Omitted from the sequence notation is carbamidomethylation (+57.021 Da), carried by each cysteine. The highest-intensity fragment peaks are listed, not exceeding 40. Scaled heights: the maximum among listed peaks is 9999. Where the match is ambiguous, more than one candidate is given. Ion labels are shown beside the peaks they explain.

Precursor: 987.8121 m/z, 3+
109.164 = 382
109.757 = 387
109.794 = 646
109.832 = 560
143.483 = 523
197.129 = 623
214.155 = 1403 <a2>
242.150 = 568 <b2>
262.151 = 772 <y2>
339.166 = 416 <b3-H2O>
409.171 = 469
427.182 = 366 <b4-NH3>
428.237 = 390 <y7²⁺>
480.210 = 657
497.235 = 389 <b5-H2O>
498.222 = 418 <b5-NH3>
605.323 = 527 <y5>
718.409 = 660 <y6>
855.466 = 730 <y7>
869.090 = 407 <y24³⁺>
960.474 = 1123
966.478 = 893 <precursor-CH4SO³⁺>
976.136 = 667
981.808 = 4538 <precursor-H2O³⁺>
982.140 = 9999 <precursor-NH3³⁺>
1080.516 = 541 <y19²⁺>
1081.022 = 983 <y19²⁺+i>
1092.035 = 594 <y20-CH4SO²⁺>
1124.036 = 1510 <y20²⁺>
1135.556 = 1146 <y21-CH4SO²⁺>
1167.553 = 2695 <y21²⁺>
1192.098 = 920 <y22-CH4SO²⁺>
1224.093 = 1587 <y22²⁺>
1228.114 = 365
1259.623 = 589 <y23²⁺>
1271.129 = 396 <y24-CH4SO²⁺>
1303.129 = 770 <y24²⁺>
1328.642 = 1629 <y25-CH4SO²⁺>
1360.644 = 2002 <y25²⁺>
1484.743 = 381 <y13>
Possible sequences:
  QIDSALSSGTVM(ox)RDSNGEEIHLTLESR, probability 0.99
Mods: oxidation on M12; Chemical formula: C120H201N37O48S; Bonds covered: 12 of 26; From protein: Condensin complex subunit dpy-26 (dpy-26, G5EGE9); Position in protein: 121-147; Observed mass: 2960.414 Da; Order taken from the database: Q1-I2, G9-D14, S15-I20, T23-E25, S26-R27

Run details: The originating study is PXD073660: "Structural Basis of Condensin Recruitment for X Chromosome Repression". The specimen is from Caenorhabditis elegans. Digestion was done with trypsin. The measurements were made on Orbitrap Ascend.